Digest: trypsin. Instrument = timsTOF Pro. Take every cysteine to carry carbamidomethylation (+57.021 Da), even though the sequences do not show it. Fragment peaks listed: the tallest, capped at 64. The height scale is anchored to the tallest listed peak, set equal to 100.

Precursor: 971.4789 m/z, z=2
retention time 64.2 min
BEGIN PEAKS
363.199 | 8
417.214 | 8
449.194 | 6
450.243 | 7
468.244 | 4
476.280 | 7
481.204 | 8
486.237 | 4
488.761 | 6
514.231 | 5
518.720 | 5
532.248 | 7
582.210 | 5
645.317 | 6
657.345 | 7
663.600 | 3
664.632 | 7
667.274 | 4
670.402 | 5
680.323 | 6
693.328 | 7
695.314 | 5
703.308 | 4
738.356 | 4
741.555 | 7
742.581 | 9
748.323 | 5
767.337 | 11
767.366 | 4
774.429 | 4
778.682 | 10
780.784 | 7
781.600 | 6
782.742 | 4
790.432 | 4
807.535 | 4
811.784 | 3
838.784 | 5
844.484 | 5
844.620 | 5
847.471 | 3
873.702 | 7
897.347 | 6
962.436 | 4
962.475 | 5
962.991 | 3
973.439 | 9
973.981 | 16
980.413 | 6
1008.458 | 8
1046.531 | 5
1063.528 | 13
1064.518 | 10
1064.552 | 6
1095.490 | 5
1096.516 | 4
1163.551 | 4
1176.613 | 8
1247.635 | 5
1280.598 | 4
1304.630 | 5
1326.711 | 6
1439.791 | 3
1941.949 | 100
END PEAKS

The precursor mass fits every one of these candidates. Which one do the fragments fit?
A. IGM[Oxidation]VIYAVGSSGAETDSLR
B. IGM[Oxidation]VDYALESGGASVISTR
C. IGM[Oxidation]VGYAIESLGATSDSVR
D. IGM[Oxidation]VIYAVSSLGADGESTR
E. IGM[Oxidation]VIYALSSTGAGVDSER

(B)
Matched b and y ions stand at 1 for A, 13 for B, 1 for C, 2 for D and 1 for E.

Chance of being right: 0.99
Matched peaks: y3 = 363.199 | b4 = 417.214 | b5-CH4SO = 468.244 | y4 = 476.280 | b5-H2O = 514.231 | b5 = 532.248 | b6 = 695.314 | b7-H2O = 748.323 | y8 = 790.432 | y9 = 847.471 | parent-H2O^2 = 962.475 | b9 = 1008.458 | y11-NH3 = 1046.531 | y11 = 1063.528 | b10 = 1095.490 | y12 = 1176.613 | y13 = 1247.635 | b13 = 1280.598 | parent = 1941.949